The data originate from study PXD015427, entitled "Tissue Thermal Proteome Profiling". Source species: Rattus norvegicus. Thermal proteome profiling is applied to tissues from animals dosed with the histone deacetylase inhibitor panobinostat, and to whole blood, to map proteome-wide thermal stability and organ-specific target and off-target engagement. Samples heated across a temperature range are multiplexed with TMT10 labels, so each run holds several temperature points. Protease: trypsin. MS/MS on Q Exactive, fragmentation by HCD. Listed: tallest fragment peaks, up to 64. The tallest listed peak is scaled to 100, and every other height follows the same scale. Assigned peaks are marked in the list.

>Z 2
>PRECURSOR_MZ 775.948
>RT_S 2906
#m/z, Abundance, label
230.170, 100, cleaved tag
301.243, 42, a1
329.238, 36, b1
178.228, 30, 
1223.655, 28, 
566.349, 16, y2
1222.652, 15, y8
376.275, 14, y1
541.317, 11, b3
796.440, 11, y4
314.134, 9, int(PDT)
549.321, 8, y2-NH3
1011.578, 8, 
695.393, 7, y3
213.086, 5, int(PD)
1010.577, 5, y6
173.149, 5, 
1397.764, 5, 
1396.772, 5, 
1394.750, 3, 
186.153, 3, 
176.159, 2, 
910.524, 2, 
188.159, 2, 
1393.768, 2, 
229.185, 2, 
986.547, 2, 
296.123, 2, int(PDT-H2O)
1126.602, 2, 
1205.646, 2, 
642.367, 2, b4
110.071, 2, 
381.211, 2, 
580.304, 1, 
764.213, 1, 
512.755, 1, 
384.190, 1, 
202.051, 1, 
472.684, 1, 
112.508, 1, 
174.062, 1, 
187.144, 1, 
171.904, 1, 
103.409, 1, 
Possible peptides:
* [+229.1629]-VPDTITEW[+3.9949]K[+229.1629] (prob. 90%)
Chemical formula: C65[13C]8H117N13[15N]2O21; Calculated monoisotopic mass: 1549.8758 Da; Intensity explained: 71%; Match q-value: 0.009; Measured neutral mass: 1549.881 Da; Stretches of unproven order: P2-D3